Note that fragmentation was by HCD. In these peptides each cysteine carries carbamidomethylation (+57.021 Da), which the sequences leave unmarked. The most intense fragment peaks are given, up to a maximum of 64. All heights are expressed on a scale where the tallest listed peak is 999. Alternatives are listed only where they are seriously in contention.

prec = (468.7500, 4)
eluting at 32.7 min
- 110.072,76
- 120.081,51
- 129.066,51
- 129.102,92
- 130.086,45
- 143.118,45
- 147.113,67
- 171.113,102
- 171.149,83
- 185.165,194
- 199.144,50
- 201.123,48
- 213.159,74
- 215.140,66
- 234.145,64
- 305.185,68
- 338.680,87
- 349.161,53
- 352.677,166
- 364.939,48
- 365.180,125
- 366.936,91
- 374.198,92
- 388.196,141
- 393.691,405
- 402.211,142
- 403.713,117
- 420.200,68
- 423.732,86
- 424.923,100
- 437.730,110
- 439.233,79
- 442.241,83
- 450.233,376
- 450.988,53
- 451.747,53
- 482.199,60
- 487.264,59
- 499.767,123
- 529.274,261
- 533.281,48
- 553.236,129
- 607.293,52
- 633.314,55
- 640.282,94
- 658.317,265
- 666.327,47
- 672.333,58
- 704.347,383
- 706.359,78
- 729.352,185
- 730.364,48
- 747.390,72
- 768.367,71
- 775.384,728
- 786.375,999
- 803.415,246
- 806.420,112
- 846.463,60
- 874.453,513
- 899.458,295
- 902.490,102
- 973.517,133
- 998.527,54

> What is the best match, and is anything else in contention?
1. APNHLGGGAVVLGAESHASK [0.99]

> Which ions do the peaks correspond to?
147.113 y1, 234.145 y2, 305.185 y3, 442.241 y4, 529.274 y5, 658.317 y6, 729.352 y7, 365.180 y7^2, 786.375 y8, 393.691 y8^2, 899.458 y9, 450.233 y9^2, 998.527 y10, 499.767 y10^2, 450.988 y19^4, 420.200 b4, 533.281 b5, 704.347 b8, 352.677 b8^2, 775.384 b9, 388.196 b9^2, 874.453 b10, 437.730 b10^2, 973.517 b11, 487.264 b11^2, 129.102 y1-18, 130.086 y1-17, 768.367 y8-18, 747.390 a9, 846.463 a10, 129.066 int. GA, 143.118 int. LG-28, 171.113 int. LG, 171.149 int. VV-28, 185.165 int. VL-28, 199.144 int. VV, 213.159 int. VL, 349.161 int. PNH, 110.072 immonium H